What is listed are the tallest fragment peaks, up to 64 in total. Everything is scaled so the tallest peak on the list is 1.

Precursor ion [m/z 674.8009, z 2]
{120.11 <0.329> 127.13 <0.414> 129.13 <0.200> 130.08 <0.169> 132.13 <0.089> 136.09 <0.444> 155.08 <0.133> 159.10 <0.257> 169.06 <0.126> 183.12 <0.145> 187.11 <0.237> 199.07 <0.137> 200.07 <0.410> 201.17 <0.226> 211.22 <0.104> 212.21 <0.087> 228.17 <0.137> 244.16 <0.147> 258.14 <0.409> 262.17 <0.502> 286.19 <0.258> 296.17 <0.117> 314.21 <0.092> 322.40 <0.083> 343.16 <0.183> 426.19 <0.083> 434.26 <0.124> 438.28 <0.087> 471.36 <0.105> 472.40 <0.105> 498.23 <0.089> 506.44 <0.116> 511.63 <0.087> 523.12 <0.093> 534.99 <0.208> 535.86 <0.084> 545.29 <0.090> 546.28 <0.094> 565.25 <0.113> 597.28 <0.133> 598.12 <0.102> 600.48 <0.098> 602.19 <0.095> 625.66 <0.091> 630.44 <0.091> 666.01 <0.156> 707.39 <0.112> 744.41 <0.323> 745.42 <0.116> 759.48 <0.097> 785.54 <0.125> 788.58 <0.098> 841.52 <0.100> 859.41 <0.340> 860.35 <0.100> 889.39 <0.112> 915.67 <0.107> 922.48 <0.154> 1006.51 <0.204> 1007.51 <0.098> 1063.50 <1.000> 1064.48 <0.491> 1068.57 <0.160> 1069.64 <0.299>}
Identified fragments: 1063.50 (y9), 262.17 (y2), 1064.48 (y9 isotope), 136.09 (immonium Y), 258.14 (a2), 859.41 (y7), 120.11 (immonium F), 744.41 (y6), 286.19 (b2), 159.10 (immonium W), 1006.51 (y8), 343.16 (b3), 666.01 (p-H2O++), 244.16 (y2-H2O), 597.28 (y5), 434.26 (y4), 745.42 (y6 isotope), 860.35 (y7 isotope), 1007.51 (y8 isotope)
What it could be:
- VWGFDFYGDSR	99%
Modifications: none
Chemical formula: C64H81N15O18
Monoisotopic mass: 1347.5884 Da
Matched intensity: 48%
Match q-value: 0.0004
Protein: Stage 0 sporulation protein A homolog (Ccel_1892, B8I397)

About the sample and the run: Experimental condition: organism: Ruminiclostridium cellulolyticum + Desulfovibrio vulgaris + Methanospirillum hungatei + Methanosaeta concilii; strain: H10 + Hildenborough + JF-1 + GP6; material: cells (quad-culture cell pellet); medium: modified VM medium with 10 g/L cellulose. Enzyme: trypsin. Instrument: LTQ Orbitrap Elite; fragmentation: HCD. Low-resolution MS/MS; allow 0.5 m/z on fragment masses.